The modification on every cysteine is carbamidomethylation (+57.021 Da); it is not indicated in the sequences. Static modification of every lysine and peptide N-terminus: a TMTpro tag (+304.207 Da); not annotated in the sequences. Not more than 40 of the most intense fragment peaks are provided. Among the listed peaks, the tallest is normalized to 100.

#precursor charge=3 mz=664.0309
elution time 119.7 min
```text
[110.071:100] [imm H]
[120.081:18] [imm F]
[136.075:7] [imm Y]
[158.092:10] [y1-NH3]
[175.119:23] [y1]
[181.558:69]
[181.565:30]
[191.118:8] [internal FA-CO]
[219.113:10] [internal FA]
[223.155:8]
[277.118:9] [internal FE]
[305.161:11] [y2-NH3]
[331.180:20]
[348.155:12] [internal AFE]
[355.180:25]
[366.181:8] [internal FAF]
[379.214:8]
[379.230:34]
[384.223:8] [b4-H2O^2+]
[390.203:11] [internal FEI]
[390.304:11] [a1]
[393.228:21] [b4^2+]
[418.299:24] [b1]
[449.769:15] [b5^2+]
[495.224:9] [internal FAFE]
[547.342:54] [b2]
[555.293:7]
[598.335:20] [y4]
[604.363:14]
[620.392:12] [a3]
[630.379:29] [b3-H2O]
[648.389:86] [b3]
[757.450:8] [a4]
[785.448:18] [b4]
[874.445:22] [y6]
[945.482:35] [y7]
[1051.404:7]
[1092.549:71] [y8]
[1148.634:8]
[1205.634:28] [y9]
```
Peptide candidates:
1) IETHLFAFEIYFR 99%
Modifications: only the fixed ones
Molecular formula: C91[13C]7H141N19[15N]2O23
Calculated mass: 1989.0685 Da
Error: +1.2 ppm
Species: Homo sapiens

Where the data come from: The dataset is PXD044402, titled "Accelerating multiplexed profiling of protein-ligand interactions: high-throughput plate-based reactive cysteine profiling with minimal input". The sample was taken from Homo sapiens. Sample conditions: strain: HEK293T; material: cell lysate; extract: DBIA-labelled cysteine peptides, streptavidin enrichment. Digestion protease: trypsin. Note that the data were acquired on Orbitrap Eclipse with HCD fragmentation.